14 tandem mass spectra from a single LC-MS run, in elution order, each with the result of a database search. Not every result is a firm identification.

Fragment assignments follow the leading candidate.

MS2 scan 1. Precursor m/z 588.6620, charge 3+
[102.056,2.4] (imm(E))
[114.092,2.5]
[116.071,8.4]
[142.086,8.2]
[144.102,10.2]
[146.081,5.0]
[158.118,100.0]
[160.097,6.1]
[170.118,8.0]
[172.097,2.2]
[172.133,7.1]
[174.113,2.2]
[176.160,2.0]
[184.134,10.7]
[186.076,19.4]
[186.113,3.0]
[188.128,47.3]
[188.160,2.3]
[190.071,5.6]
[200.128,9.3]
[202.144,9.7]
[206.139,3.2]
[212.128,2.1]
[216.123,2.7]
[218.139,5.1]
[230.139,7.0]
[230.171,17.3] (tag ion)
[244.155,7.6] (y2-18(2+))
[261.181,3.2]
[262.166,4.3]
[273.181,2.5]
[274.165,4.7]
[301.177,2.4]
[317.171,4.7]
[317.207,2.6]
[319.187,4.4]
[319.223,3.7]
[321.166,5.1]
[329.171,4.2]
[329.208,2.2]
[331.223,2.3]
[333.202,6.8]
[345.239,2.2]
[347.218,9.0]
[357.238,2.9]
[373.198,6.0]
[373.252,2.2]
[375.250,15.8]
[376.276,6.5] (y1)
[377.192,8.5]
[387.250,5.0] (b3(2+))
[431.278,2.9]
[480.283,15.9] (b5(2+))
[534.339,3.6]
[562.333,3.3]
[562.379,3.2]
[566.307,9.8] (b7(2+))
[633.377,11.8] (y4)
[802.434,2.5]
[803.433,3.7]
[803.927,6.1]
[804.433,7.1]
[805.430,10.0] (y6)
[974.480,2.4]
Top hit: [+229.1629]-GK[+229.1629]EAN[+0.9840]GDAGEK[+229.1629]
Confidence in the match: 0.45

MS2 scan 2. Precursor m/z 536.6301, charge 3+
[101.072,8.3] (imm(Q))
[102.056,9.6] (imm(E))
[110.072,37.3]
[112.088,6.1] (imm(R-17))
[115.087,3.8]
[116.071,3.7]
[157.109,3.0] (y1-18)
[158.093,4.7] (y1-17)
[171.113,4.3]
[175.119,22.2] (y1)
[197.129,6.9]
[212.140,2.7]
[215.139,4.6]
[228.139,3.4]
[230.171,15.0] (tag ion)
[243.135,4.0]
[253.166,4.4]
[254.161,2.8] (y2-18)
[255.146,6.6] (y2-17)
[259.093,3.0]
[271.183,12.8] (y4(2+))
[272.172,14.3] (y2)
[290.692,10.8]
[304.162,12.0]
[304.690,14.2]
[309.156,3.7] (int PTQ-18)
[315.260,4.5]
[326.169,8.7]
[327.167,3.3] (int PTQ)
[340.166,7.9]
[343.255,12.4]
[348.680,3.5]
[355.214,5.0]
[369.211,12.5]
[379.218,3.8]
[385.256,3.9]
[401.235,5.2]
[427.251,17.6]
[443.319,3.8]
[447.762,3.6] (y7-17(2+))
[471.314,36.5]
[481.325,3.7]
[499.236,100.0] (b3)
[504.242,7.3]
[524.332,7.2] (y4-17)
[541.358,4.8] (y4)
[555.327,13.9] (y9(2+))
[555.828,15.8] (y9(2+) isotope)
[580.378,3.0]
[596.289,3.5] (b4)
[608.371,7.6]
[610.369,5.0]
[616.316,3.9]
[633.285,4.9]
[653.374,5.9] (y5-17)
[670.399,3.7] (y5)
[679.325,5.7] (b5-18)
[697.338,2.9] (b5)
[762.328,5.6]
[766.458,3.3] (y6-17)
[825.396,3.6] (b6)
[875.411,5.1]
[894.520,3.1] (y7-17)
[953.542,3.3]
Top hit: [+229.1629]-D[-18.0106]GDPTQIELRPR
Confidence in the match: 0.45
Alternative assignments: [+229.1629]-DGD[-18.0106]PTQIELRPR (prob. 0.45)
Too few site-determining ions to place the modification firmly.
Protein match: Voltage-dependent L-type calcium channel subunit alpha-1S (Cacna1s, Q02789)

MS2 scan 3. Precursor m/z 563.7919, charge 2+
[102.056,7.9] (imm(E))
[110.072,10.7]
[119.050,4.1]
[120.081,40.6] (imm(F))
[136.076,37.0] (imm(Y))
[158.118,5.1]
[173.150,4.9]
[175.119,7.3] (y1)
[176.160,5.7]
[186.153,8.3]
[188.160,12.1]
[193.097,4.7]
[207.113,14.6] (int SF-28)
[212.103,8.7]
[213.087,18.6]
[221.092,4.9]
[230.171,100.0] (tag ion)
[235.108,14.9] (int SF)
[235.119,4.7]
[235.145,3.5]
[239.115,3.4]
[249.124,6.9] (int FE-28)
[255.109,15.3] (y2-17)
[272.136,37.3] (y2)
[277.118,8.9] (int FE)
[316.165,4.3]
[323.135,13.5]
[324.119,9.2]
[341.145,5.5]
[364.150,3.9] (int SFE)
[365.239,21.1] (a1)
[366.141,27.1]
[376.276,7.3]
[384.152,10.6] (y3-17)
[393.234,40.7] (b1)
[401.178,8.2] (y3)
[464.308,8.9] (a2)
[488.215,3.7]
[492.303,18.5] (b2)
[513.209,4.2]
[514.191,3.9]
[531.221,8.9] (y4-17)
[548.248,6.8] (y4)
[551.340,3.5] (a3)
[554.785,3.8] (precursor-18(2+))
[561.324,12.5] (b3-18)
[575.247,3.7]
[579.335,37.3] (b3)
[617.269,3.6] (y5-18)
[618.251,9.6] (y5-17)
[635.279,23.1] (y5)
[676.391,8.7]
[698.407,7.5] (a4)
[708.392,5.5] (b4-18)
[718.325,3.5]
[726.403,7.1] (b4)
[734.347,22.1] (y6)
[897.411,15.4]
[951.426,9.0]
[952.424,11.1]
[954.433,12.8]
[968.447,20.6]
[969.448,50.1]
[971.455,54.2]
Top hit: [+229.1629]-YVSFED[-18.0106]R
Confidence in the match: 0.90
Intensity explained: 60%
Protein match: Four and a half LIM domains protein 3 (Fhl3, Q9R059)

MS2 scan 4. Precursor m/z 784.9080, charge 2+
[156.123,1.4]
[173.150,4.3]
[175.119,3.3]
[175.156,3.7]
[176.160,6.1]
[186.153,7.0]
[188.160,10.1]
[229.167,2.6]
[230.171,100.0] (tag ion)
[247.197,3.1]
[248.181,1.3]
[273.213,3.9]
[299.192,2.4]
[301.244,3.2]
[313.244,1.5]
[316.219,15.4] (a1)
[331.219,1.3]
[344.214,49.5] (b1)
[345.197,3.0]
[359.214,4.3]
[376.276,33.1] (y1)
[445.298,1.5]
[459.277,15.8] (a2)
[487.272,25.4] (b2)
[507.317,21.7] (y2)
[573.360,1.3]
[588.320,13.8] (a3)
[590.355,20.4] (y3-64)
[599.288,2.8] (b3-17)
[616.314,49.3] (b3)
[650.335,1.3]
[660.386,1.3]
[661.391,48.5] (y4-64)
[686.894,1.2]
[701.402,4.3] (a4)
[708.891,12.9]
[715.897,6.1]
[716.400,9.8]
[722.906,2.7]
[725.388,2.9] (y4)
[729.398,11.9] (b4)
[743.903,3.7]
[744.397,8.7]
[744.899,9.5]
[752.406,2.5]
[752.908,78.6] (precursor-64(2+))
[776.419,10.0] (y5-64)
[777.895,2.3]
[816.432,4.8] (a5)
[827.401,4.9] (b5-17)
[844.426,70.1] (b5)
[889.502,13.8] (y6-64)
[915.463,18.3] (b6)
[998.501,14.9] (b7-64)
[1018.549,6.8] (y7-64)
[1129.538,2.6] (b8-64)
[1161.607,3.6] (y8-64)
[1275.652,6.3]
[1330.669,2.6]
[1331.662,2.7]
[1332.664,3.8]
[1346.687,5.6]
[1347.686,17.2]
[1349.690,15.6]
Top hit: [+229.1629]-NE[+14.0157]ELDAM[+15.9949]MK[+229.1629]
Confidence in the match: 0.90
Intensity explained: 78%

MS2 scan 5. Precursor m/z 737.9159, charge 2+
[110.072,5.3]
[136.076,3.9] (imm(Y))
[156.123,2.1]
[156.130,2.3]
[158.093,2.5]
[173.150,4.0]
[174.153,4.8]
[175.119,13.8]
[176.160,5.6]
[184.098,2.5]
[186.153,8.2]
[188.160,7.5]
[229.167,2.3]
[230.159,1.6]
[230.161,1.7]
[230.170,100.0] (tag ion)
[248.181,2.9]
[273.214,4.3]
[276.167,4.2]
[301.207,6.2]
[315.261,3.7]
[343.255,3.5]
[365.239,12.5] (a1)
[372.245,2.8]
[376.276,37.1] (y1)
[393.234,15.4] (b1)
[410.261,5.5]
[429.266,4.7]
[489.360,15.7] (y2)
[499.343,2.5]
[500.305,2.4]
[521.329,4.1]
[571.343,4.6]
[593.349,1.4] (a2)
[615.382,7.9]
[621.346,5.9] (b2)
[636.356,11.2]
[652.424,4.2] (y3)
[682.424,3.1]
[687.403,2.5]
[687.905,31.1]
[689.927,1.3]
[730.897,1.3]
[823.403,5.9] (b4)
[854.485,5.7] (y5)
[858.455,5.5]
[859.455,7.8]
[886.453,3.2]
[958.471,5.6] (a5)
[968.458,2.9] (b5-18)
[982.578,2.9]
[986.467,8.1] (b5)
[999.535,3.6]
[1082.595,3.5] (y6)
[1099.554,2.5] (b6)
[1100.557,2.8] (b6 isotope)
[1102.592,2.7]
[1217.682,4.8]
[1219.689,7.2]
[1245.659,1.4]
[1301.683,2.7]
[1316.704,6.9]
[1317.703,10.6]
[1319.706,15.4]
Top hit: [+229.1629]-YK[+100.0160]DSYLK[+229.1629]
Confidence in the match: 0.90
Intensity explained: 48%
Protein match: Nebulin (Neb, A0A571BF58)

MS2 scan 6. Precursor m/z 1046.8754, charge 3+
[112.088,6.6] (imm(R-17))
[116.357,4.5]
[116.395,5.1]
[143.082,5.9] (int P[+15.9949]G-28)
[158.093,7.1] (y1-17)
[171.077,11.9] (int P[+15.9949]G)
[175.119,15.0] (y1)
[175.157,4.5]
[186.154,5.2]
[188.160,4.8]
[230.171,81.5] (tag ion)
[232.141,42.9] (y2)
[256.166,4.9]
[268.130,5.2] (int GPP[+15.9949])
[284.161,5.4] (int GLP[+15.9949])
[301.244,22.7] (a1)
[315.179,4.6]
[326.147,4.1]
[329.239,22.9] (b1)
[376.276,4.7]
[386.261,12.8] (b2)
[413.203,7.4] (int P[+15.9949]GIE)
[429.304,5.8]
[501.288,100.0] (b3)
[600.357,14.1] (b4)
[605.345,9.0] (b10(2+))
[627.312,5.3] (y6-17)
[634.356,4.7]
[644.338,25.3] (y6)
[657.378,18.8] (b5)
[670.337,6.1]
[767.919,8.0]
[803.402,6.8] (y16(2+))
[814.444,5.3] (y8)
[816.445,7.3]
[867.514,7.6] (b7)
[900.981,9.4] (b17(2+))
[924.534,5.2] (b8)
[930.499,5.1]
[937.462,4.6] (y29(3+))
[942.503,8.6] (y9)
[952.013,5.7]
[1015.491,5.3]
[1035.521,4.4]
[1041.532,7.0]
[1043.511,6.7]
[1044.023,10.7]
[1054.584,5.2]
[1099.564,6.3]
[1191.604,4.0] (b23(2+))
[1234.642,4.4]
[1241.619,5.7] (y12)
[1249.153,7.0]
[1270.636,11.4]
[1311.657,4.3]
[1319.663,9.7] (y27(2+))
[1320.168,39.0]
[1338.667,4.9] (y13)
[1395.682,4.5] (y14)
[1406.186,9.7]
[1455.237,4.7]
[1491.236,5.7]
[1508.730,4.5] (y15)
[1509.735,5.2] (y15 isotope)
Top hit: [+229.1629]-VGDVGPLGERGPP[+15.9949]GPP[+15.9949]GPP[+15.9949]GEQGLP[+15.9949]GIEGR
Confidence in the match: 0.65

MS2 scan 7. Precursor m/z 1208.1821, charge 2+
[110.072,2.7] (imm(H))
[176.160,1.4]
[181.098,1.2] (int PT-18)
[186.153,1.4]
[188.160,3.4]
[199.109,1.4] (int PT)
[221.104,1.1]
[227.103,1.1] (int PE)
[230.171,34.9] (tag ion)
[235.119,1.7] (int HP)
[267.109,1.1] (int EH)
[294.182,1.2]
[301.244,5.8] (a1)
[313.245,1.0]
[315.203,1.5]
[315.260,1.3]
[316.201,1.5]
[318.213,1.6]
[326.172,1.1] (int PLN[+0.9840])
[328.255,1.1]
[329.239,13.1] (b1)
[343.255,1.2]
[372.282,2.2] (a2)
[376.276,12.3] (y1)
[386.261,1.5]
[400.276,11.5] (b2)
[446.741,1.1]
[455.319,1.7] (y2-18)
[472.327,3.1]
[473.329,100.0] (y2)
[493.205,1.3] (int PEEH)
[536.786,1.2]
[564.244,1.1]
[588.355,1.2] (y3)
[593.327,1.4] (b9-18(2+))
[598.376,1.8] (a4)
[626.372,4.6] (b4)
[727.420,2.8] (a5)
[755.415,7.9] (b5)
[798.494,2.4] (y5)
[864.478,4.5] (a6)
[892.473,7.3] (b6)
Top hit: [+229.1629]-VAPEEHPTLLTEAPLN[+0.9840]PK[+229.1629]
Confidence in the match: 0.99
Intensity explained: 90%

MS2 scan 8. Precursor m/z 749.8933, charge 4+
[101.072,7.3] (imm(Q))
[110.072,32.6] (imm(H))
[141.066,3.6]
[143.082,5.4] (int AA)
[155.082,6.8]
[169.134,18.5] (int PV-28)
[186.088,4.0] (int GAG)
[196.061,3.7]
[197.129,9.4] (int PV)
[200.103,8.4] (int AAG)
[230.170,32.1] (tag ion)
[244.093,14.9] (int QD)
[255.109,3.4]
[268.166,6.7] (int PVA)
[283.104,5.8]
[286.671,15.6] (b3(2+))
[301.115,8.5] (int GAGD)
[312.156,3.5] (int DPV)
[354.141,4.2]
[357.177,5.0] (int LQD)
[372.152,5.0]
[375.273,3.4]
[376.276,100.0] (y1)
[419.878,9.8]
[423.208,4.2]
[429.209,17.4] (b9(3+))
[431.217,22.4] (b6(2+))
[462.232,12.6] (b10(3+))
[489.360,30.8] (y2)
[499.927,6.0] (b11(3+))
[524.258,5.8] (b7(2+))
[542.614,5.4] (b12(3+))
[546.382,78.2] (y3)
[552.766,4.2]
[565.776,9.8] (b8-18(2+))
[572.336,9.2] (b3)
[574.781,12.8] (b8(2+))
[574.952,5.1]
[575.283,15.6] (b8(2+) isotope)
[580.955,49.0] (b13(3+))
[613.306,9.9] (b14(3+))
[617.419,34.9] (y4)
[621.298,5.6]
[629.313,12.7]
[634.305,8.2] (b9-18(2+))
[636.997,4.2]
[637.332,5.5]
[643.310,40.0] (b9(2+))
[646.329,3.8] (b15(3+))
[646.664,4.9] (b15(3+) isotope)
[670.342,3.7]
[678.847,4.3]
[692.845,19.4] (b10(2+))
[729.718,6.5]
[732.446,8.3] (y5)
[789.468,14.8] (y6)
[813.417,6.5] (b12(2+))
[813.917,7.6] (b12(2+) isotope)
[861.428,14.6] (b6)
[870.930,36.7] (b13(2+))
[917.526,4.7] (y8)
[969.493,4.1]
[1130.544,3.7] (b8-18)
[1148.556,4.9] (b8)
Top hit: [+229.1629]-RADSSDWTHVLQDPVAAGAGDAGLK[+229.1629] isolated at M+1
Confidence in the match: 0.45

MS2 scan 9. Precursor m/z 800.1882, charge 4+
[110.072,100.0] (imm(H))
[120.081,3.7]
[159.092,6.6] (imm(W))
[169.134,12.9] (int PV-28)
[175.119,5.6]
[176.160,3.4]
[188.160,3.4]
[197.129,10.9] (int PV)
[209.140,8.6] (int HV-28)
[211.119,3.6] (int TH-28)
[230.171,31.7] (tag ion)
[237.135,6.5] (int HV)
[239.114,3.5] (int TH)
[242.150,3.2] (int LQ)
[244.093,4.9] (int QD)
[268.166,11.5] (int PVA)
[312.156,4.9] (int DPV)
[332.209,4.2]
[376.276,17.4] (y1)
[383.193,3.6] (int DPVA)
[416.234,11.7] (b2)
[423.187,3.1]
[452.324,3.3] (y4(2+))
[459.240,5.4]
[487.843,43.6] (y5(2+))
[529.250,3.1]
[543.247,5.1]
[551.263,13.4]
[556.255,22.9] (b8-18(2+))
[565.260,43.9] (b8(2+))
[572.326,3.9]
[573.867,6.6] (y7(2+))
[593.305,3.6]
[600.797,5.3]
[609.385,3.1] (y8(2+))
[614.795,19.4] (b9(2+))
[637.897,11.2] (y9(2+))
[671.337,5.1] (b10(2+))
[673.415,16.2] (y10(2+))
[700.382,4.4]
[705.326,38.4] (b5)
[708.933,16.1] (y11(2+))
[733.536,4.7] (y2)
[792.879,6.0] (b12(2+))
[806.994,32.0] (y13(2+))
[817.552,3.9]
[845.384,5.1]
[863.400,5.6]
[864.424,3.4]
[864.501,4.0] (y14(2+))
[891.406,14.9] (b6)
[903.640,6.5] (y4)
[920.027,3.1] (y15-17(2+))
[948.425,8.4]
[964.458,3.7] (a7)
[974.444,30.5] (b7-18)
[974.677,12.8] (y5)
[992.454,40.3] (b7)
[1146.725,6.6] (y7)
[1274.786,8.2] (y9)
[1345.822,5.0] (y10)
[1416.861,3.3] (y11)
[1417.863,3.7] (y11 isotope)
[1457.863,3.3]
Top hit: [+229.1629]-ADSSDWTHVLQDPVAAGAGDAGLK[+229.1629]K[+229.1629] isolated at M+1
Confidence in the match: 0.99
Intensity explained: 87%
Protein match: Junctional sarcoplasmic reticulum protein 1 (Jsrp1, Q3MI48)

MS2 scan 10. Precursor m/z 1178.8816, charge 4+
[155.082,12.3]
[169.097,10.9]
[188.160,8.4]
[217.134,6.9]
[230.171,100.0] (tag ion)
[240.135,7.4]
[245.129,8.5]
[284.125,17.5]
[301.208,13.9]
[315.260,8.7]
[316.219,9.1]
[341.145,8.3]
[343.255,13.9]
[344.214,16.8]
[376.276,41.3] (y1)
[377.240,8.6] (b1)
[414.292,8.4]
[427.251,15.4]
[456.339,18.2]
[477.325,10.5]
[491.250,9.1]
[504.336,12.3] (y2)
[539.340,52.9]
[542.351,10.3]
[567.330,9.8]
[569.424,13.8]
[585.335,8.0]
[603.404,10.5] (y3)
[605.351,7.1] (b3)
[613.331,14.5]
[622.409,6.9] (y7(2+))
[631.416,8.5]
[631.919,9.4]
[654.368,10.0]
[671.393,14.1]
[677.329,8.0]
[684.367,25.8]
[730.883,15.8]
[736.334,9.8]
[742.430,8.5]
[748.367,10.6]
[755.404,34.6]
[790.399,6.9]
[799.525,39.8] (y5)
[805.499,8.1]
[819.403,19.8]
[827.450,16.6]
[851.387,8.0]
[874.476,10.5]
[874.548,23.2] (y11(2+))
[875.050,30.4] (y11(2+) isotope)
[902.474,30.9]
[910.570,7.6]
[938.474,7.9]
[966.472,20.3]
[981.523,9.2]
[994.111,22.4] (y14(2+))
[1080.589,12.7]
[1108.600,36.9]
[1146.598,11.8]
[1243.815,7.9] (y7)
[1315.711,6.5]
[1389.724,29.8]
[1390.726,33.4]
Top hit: [+229.1629]-FVESRDVVMTDTSITEEQAGP[+15.9949]GEPAAPFFISK[+229.1629]PVVQK[+229.1629] isolated at M+2
Confidence in the match: 0.50
Alternative assignments: [+229.1629]-FVESRDVVM[+15.9949]TDTSITEEQAGPGEPAAPFFISK[+229.1629]PVVQK[+229.1629] isolated at M+2 (prob. 0.35)
Too few site-determining ions to place the modification firmly.
Protein match: Titin (Ttn, A2ASS6)

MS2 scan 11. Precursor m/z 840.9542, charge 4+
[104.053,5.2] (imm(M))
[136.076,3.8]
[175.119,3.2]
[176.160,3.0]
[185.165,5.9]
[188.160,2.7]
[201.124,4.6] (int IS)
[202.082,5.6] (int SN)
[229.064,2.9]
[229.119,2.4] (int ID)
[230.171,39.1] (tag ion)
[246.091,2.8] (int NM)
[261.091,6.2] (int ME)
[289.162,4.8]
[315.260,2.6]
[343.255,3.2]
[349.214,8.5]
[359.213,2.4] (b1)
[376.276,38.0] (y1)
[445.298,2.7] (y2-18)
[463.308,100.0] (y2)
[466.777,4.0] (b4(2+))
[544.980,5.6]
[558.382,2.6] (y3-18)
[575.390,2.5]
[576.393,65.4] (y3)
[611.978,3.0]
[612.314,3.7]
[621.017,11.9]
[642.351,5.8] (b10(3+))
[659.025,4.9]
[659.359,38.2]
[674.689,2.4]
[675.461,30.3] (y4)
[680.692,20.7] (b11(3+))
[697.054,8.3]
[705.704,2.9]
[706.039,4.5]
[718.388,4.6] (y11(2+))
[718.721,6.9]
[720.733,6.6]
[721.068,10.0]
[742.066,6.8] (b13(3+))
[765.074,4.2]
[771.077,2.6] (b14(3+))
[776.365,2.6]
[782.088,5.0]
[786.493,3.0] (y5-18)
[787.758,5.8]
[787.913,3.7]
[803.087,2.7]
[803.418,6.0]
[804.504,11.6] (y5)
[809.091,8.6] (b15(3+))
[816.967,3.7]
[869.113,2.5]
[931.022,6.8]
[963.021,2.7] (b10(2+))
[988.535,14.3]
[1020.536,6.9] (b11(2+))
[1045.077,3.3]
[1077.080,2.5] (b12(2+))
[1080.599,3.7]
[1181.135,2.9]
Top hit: [+229.1629]-EK[+229.1629]SEM[+15.9949]K[+229.1629]MEIDDLASNMEVISK[+229.1629] isolated at M+1
Confidence in the match: 0.50
Alternative assignments: [+229.1629]-EK[+229.1629]SEMK[+229.1629]M[+15.9949]EIDDLASNMEVISK[+229.1629] isolated at M+1 (prob. 0.45)
Too few site-determining ions to place the modification firmly.
Protein match: Myosin-1 (Myh1, Q5SX40)

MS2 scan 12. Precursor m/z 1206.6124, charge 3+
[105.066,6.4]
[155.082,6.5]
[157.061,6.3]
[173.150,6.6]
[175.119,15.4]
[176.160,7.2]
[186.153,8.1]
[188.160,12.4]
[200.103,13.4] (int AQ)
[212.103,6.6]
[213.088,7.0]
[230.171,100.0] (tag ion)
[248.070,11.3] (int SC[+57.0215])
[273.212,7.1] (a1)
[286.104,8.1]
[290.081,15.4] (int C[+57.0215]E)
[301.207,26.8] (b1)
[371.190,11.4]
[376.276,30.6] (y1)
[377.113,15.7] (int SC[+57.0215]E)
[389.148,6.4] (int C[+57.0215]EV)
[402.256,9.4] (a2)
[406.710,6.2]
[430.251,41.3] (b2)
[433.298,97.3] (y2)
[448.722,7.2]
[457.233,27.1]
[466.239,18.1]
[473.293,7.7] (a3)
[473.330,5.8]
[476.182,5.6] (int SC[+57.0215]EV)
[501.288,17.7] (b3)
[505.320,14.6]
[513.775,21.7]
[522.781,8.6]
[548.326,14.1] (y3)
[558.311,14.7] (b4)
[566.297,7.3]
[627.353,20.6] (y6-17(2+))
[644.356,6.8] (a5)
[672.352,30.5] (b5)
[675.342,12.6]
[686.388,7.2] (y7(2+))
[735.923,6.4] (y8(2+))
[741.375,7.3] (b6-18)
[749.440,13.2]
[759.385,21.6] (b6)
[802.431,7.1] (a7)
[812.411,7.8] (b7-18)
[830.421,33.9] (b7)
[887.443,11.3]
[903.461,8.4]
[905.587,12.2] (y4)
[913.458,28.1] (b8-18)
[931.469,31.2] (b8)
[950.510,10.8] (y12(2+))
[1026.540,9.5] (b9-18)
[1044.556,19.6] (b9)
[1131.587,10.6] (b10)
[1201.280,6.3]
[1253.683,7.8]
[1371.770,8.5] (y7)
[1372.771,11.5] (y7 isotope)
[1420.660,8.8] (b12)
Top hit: [+229.1629]-AEAGNSATLSC[+57.0215]EVAQAQTEVTW[+31.9898]FK[+229.1629]DGK[+229.1629]
Confidence in the match: 0.85
Intensity explained: 73%
Protein match: Obscurin (Obscn, A2AAJ9)

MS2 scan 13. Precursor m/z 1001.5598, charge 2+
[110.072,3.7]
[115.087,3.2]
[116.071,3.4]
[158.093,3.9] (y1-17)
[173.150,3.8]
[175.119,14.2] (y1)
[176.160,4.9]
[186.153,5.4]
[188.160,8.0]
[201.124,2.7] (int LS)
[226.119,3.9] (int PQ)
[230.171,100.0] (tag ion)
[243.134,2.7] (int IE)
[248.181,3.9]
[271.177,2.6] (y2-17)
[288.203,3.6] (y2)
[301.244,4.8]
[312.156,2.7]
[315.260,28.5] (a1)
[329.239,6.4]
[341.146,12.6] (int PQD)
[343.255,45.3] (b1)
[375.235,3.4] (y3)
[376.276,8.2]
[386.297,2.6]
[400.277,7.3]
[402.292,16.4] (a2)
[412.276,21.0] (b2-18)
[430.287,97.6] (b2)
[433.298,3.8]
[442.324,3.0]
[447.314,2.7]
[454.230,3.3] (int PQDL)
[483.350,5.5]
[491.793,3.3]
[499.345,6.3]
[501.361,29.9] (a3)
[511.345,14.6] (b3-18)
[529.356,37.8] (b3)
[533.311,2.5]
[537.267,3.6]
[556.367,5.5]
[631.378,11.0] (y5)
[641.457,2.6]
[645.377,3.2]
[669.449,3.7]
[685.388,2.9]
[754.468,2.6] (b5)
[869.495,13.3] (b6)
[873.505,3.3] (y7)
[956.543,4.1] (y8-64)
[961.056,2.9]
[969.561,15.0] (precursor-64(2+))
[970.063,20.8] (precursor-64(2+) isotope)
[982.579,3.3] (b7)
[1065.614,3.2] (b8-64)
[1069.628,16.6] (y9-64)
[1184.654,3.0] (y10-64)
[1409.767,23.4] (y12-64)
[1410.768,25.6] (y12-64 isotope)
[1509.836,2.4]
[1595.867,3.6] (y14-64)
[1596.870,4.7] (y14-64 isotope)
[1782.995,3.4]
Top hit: [+229.1629]-LSVPQDLM[+15.9949]IEE[+14.0157]LSLR
Confidence in the match: 0.85
Intensity explained: 83%
Protein match: Myozenin-3 (Myoz3, Q8R4E4)

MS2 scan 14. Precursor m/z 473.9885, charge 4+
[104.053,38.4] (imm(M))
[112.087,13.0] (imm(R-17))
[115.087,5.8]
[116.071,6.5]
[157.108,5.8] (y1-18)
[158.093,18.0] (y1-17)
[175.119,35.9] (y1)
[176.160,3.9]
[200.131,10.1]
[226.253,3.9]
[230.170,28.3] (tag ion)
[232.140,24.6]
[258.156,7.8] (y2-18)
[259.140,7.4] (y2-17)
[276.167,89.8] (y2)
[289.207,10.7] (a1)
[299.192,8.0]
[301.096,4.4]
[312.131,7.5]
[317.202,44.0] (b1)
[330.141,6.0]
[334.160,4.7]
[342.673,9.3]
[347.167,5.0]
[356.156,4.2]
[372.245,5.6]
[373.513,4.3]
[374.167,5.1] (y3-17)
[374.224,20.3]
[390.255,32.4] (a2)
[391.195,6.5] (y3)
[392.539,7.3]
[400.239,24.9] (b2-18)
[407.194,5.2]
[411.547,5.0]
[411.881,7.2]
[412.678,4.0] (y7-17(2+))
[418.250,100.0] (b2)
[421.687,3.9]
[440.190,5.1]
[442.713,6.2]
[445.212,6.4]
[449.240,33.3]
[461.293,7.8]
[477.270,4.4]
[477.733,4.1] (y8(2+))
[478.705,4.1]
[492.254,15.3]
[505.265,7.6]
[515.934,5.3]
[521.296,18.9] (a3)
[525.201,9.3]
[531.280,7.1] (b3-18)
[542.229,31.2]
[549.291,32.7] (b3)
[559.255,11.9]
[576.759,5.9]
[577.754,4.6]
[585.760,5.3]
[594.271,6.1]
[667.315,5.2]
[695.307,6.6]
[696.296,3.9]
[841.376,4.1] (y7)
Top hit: [+229.1629]-STMINYLLGLEDTR, carrying a calcium ion in place of two protons (+37.947 Da) at an undetermined site
Confidence in the match: 0.90
Protein match: Sarcalumenin (Srl, Q7TQ48)

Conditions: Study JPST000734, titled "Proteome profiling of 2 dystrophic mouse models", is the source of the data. The sample was sourced from Mus musculus. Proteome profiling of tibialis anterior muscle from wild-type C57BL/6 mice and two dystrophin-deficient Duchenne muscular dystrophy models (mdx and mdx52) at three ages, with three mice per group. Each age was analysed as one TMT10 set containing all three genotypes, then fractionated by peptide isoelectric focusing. The digest was prepared with trypsin. Note that the data were acquired on Q Exactive with HCD fragmentation.